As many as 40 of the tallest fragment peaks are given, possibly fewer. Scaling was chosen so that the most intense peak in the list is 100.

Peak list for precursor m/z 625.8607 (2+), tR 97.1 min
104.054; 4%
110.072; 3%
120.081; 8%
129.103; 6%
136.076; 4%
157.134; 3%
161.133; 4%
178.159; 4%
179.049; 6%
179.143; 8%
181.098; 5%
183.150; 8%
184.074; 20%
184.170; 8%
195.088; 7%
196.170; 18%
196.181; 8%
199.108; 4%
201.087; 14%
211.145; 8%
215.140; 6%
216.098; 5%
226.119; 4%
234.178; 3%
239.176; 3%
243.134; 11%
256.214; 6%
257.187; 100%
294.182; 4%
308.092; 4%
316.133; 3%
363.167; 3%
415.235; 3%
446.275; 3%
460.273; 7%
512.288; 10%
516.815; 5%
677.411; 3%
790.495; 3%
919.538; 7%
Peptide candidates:
  GHKLGLALELEA [0.90]
Formula: C56H95N15O17; Monoisotopic mass: 1249.7030 Da; Matched intensity: 14%; From protein: Non-selective voltage-gated ion channel VDAC2 (Vdac2, Q60930); Precursor neutral mass: 1249.707 Da; Stretches of unproven order: G1-H2, K3-A7, E11-A12
Peak annotations: b2 = 195.088, b7 = 677.411, b8 = 790.495, b9 = 919.538, b9++ = 460.273, b10++ = 516.815, y2-H2O = 201.087, Imm-H = 110.072

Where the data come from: Sample from Mus musculus. Sample conditions: material: liver; strain: C57BL/KS; genotype: Lepr db/+; health: lean control; time: age 15 weeks. A protease was not used on the sample before the peptides were measured. Fragmentation: HCD.